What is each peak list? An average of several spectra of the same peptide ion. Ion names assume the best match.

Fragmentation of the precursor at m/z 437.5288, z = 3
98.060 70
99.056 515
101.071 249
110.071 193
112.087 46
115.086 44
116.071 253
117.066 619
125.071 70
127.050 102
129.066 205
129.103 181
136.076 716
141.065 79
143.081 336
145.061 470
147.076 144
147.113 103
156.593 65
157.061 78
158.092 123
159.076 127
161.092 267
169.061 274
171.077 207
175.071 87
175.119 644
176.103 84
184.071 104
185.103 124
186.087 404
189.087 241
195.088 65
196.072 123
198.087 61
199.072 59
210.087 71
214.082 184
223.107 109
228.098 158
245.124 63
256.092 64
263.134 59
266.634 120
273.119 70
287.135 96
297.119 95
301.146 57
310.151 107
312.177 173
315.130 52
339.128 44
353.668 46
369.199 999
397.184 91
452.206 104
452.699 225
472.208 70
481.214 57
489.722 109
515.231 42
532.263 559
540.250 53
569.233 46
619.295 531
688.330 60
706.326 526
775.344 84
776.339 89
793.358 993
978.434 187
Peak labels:
m/z 175.12: y_1 +R
m/z 312.18: y_2 +H
m/z 156.59: y_2²⁺
m/z 369.20: y_3 +G
m/z 185.10: y_3²⁺
m/z 532.26: y_4 +Y
m/z 266.63: y_4²⁺
m/z 619.30: y_5 +S
m/z 310.15: y_5²⁺
m/z 706.33: y_6 +S
m/z 353.67: y_6²⁺
m/z 793.36: y_7 +S
m/z 397.18: y_7²⁺
m/z 978.43: y_9 +GQ
m/z 489.72: y_9²⁺
m/z 540.25: y_10²⁺ +T
m/z 145.06: b_2 +GS
m/z 158.09: y_1-NH3
m/z 515.23: y_4-NH3
m/z 301.15: y_5-H2O²⁺
m/z 775.34: y_7-H2O
m/z 776.34: y_7-NH3
m/z 452.21: y_8-H2O²⁺
m/z 452.70: y_8-NH3²⁺
m/z 481.21: y_9-NH3²⁺
m/z 127.05: b_2-H2O
m/z 214.08: b_3-H2O
m/z 315.13: b_4-H2O
m/z 117.07: a_2
m/z 141.07: int(TG-H2O)
m/z 147.08: int(SS-CO)
m/z 157.06: int(SS-H2O)
m/z 159.08: int(TG)
m/z 161.09: int(ST-CO)
m/z 171.08: int(ST-H2O)
m/z 175.07: int(SS)
m/z 186.09: int(GQ)
m/z 189.09: int(ST)
m/z 195.09: int(GH)
m/z 273.12: int(GQS)
m/z 287.14: int(TGQ)
m/z 101.07: immonium Q
m/z 110.07: immonium H
m/z 112.09: immonium R-NH3
m/z 136.08: immonium Y
Proposed peptide: GSSTGQSSSYGHR - very high
Chemical formula: C51H79N19O22; Calculated mass: 1309.5647 Da; From protein: Hornerin (HRNR, Q86YZ3); Organism: Homo sapiens

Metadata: Source species: Homo sapiens. Fragment ions were generated by HCD.